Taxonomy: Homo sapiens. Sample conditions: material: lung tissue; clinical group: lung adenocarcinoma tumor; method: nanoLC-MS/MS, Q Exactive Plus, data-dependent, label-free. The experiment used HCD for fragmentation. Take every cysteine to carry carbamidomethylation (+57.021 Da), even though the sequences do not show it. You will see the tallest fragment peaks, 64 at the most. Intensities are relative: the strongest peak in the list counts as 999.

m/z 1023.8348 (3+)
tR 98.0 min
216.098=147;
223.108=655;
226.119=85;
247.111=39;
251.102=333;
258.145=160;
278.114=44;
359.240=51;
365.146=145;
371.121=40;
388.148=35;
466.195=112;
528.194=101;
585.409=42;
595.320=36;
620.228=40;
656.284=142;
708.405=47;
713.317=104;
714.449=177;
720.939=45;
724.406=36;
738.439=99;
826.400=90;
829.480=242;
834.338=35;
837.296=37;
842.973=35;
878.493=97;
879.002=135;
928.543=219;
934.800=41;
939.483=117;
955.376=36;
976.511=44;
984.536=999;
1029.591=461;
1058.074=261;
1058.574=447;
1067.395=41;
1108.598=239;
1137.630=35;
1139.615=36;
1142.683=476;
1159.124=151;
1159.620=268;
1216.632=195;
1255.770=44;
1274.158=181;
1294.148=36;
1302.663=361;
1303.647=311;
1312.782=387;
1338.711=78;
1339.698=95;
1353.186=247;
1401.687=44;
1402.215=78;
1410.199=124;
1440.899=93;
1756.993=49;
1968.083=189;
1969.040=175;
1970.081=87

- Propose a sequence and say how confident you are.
  1. SYNTGDN[+0.9840]TTFPDAEDKGILTVDELLAIR, probability 99%

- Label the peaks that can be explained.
  NT internal 216.098; a(2) 223.108; b(2) 251.102; YN internal 278.114; y(3) 359.240; b(3) 365.146; NTGD internal 388.148; b(4) 466.195; PDAED internal 528.194; y(5) 585.409; b(6)-H2O 620.228; y(6) 714.449; y(13)(2+) 720.939; y(7) 829.480; b(8)-NH3 837.296; y(15)(2+) 842.973; y(16)(2+) 878.493; y(16)(2+)+i 879.002; y(8) 928.543; b(9) 955.376; y(18)(2+) 984.536; y(9) 1029.591; y(19)(2+) 1058.074; y(19)(2+)+i 1058.574; y(20)(2+) 1108.598; y(10) 1142.683; y(21)(2+) 1159.124; y(21)(2+)+i 1159.620; y(22)(2+) 1216.632; y(11) 1255.770; y(23)(2+) 1274.158; y(24)-NH3(2+) 1294.148; y(24)(2+) 1302.663; y(12) 1312.782; y(25)(2+) 1353.186; y(26)-NH3(2+) 1401.687; y(26)(2+) 1410.199; y(13) 1440.899; y(18) 1968.083

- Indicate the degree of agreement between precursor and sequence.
  The deviation from the calculated m/z of 1023.8348 is 0.0 ppm.

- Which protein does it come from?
  Lysosome-associated membrane glycoprotein 2 (LAMP2, P13473), residues 117 to 144.